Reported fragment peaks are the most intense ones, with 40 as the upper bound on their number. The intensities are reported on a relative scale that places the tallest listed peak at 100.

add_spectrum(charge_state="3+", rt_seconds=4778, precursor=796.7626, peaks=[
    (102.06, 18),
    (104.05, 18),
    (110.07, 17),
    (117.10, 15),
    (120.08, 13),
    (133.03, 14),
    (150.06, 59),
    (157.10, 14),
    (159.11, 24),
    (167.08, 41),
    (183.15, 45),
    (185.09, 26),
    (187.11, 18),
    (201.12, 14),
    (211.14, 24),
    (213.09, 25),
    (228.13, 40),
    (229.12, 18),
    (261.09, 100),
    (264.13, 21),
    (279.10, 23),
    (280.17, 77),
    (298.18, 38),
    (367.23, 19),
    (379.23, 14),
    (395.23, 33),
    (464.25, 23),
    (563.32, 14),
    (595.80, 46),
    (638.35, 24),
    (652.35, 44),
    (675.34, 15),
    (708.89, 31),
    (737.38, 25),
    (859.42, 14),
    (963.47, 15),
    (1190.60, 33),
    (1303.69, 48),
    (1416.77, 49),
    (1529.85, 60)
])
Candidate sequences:
1. VQQMIHPGVEALLLPSPISVEM (prob. 0.90)
Elemental formula: C107H178N26O31S2
Calculated monoisotopic mass: 2387.2593 Da
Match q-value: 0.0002
Precursor neutral mass: 2387.266 Da
Peptide ends: one end was not made by the enzyme
Stretches of unproven order: V1-Q2, Q3-H6, P7-A11, P15-S16, P17-V20
Interpreted peaks:
150.06	y1
279.10	y2
675.34	y6
859.42	y8
228.13	b2
737.38	b6
1190.60	b11
595.80	b11++
1303.69	b12
652.35	b12++
1416.77	b13
708.89	b13++
1529.85	b14
261.09	y2-H2O
157.10	int GV
159.11	int SV-CO
167.08	int PS-H2O
183.15	int LP-CO
185.09	int PS
187.11	int SV
201.12	int IS
211.14	int LP
229.12	int VE
280.17	int LPS-H2O
298.18	int LPS
395.23	int LPSP
102.06	Imm-E
104.05	Imm-M
110.07	Imm-H

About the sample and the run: The proteins were cleaved with trypsin. Tandem mass spectra were obtained by HCD.